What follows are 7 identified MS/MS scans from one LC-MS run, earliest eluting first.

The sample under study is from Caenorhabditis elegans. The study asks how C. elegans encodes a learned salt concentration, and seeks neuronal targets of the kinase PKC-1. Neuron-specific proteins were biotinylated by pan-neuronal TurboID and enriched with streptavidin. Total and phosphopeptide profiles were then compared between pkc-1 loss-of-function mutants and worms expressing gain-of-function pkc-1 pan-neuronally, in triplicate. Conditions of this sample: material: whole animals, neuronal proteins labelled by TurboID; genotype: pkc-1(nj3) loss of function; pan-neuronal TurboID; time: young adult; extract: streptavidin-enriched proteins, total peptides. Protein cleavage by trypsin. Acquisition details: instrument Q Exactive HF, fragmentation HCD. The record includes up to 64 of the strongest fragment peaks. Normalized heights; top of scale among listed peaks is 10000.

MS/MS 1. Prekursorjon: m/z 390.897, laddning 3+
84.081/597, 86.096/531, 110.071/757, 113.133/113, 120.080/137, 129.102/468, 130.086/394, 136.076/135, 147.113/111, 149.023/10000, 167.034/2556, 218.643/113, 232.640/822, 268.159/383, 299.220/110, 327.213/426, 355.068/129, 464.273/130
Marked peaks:
147.113  y1 +K
327.213  b3 +RAV
464.273  b4 +H
232.640  b4^2
268.159  b5^2 +A
129.102  y1-H2O
130.086  y1-NH3
299.220  a3
84.081  imm K-NH3
86.096  imm L/I
110.071  imm H
136.076  imm Y
Possible identities:
1. RAVHALYNVK (90%)
Mods: none
Bond coverage: 4 of 9
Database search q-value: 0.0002
Protein match: Large ribosomal subunit protein uL23B (rpl-23A.2, Q20647)
Taxon: Caenorhabditis elegans

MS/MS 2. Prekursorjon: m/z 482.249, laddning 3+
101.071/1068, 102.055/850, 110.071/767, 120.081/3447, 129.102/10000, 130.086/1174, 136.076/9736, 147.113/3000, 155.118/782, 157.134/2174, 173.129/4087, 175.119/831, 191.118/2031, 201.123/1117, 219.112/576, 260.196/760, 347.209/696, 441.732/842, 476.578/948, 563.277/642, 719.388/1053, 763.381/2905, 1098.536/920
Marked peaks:
147.113  y1 +K
260.196  y2 +L
719.388  y6
441.732  y7^2 +Y
1098.536  y9 +SE
347.209  b3 +KAF
563.277  b5 +SE
129.102  y1-H2O
130.086  y1-NH3
476.578  prec-NH3^3
191.118  internal AF-CO
219.112  internal AF
102.055  imm E
120.081  imm F
136.076  imm Y
Possible identities:
1. KAFSEYSDKELK (90%)
Mods: none
Bond coverage: 5 of 11
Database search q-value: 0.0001

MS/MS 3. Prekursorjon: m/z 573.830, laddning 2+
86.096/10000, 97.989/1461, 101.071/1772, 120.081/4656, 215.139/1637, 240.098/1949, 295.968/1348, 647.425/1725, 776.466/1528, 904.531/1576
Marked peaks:
647.425  y5
776.466  y6 +E
904.531  y7 +Q
215.139  a2
86.096  imm L/I
101.071  imm Q
120.081  imm F
Possible identities:
1. IEQELVFIR (90%)
Mods: none
Bond coverage: 3 of 8
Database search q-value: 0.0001
Protein match: Intermediate filament protein ifc-2 (ifc-2, Q21067)
Taxon: Caenorhabditis elegans

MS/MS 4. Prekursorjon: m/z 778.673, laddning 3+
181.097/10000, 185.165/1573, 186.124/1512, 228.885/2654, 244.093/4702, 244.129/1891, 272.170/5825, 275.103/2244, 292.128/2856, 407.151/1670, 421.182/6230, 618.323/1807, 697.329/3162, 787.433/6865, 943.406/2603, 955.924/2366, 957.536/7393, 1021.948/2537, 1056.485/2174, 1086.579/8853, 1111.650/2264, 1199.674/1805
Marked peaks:
421.182  y3 +C[+57.0215]NK
697.329  y5 +YL
943.406  y7 +MD
1056.485  y8 +L
1021.948  y17^2
292.128  b2 +YQ
407.151  b3 +D
244.129  y2-NH3
955.924  y16-NH3^2
275.103  b2-NH3
244.093  internal DAG
Possible identities:
1. YQDQNEEDAGKLMDYLC[+57.0215]NK (90%)
Mods: carbamidomethylation on C17
Bond coverage: 6 of 18
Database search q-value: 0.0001
Protein match: Eukaryotic translation initiation factor 3 subunit C (eif-3.C, O02328)
Taxon: Caenorhabditis elegans

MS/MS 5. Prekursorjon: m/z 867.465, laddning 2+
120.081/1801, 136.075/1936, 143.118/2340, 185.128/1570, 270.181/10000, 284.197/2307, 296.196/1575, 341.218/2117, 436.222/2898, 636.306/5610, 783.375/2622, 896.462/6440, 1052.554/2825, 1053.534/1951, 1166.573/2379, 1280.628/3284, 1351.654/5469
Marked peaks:
436.222  y4
636.306  y6 +AE
783.375  y7 +F
896.462  y8 +L
1052.554  y10 +GV
1166.573  y11 +N
1280.628  y12 +N
1351.654  y13 +A
270.181  b3 +VGI
185.128  internal LA
284.197  internal GIL
120.081  imm F
Possible identities:
1. VGILANNGVLFAESAMK (99%)
Mods: none
Bond coverage: 9 of 16
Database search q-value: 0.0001
Protein match: Probable methylcrotonoyl-CoA carboxylase beta chain, mitochondrial (mccc-2, P34385)
Taxon: Caenorhabditis elegans

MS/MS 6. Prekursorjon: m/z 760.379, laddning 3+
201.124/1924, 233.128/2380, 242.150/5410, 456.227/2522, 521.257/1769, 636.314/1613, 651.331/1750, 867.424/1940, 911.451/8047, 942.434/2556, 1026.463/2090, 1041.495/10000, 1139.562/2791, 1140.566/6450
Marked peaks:
651.331  y5
911.451  y7 +PY
456.227  y7^2
1026.463  y8 +D
1139.562  y9 +I
942.434  b9
1041.495  b10 +V
521.257  b10^2
1140.566  b11 +V
Possible identities:
1. SSPLFHSADVVIDPYFEVEK (90%)
Mods: none
Bond coverage: 6 of 19
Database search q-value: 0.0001
Protein match: Phosphoglucomutase-2 (pgm-2, O45934)
Taxon: Caenorhabditis elegans

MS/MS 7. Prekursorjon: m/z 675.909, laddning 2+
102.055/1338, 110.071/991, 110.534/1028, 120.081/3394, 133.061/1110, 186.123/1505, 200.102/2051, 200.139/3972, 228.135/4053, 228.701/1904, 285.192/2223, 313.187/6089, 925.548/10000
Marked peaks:
925.548  y8
200.102  b3 +AGA
313.187  b4 +L
285.192  a4
Possible identities:
1. AGALIPLLDLAQR (90%)
Mods: none
Bond coverage: 3 of 12
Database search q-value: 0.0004
Protein match: Probable NADH dehydrogenase [ubiquinone] flavoprotein 2, mitochondrial (nduv-2, Q20719)
Taxon: Caenorhabditis elegans